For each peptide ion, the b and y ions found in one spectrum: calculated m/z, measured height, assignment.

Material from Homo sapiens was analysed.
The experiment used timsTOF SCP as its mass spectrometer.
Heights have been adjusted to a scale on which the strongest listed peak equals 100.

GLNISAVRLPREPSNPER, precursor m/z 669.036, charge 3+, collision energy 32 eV
285.156=95 [b3]
541.273=100 [y9 2+]
699.342=40 [y6]
802.947=86 [b15 2+]
804.434=74 [y14 2+]
915.995=74 [b17 2+]
984.486=7 [y8]

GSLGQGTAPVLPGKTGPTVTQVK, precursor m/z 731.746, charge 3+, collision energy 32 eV
315.166=52 [b4]
386.732=56 [y7 2+]
415.243=100 [y8 2+]
475.287=46 [y4]
500.246=69 [b6]
558.325=66 [y11 2+]
574.356=37 [y5]
601.294=45 [b7]
606.851=34 [y12 2+]
663.393=52 [y13 2+]
672.331=53 [b8]
761.454=78 [y15 2+]
769.384=6 [b9]
772.456=43 [y7]
796.972=61 [y16 2+]
829.478=21 [y8]
847.496=42 [y17 2+]
876.007=71 [y18 2+]
940.036=37 [y19 2+]
968.547=66 [y20 2+]
981.536=65 [b11]
1135.611=63 [b13]

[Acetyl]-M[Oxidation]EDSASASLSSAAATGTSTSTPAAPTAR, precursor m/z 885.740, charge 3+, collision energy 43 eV
342.195=82 [y7 2+]
392.719=20 [y8 2+]
434.123=40 [b3]
444.257=72 [y4]
515.294=87 [y5]
521.155=76 [b4]
592.192=25 [b5]
679.224=85 [b6]
683.383=100 [y7]
695.352=99 [y15 2+]
750.261=62 [b7]
784.431=28 [y8]
871.463=52 [y9]
972.511=43 [y10]
1059.543=72 [y11]
1111.548=8 [y25 2+]

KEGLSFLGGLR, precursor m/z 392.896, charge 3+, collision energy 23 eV
175.119=7 [y1]
345.224=65 [y3]
402.246=90 [y4]
428.250=54 [b4]
515.282=54 [b5]
515.330=100 [y5]
662.351=74 [b6]
662.398=50 [y6]

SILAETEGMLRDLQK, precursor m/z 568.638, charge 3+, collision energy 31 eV
275.171=79 [y2]
314.207=54 [b3]
595.814=61 [y10 2+]
601.316=76 [b11 2+]
660.335=84 [y11 2+]
695.853=100 [y12 2+]
752.395=75 [y13 2+]
1089.572=12 [y9]

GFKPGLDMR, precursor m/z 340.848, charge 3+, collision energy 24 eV
306.159=45 [y2]
421.186=54 [y3]
487.266=43 [b5]
534.270=94 [y4]
591.292=100 [y5]
688.345=49 [y6]

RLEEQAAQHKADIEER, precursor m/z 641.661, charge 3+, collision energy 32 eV
499.257=56 [y8 2+]
546.288=40 [y4]
563.286=56 [y9 2+]
596.315=47 [b10 2+]
598.805=80 [y10 2+]
727.373=31 [b6]
732.352=35 [y6]
762.874=100 [y13 2+]
798.410=38 [b7]
860.447=33 [y7]
997.506=23 [y8]